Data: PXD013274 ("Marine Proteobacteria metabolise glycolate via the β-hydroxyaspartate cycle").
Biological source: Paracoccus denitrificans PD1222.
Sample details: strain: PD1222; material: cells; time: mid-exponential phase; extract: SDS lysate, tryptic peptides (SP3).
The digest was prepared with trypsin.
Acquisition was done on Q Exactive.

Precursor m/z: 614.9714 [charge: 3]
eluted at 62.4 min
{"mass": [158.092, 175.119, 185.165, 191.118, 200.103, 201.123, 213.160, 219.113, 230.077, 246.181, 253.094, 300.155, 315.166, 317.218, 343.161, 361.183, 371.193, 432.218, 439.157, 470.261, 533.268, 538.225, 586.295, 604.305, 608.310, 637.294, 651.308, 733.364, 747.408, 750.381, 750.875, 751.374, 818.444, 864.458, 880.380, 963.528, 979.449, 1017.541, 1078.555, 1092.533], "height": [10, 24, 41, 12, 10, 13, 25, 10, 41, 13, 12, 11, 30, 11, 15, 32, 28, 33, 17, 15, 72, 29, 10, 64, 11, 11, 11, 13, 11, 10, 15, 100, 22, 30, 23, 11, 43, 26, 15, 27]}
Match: GGDIVGEHDVIFATAGER
Certainty: high, 99%
Mods: none
Calculated monoisotopic mass: 1841.8908 Da
Precursor error: +0.9 ppm
Order not fixed by the main ion series: G1-D3, V5-E7, G16-E17
Assignments: y1-NH3+ at 158.092; y1+ at 175.119; internal IV-CO at 185.165; internal FA-CO at 191.118; internal IV at 213.160; internal FA at 219.113; b3+ at 230.077; internal HD at 253.094; a4+ at 315.166; b4+ at 343.161; y3+ at 361.183; y4+ at 432.218; internal GEHD at 439.157; y5+ at 533.268; y6-H2O+ at 586.295; y6+ at 604.305; y11++ at 608.310; y7-H2O+ at 733.364; y14++ at 750.875; y7+ at 751.374; y8+ at 864.458; b9+ at 880.380; y9+ at 963.528; b10+ at 979.449; y10+ at 1078.555; b11+ at 1092.533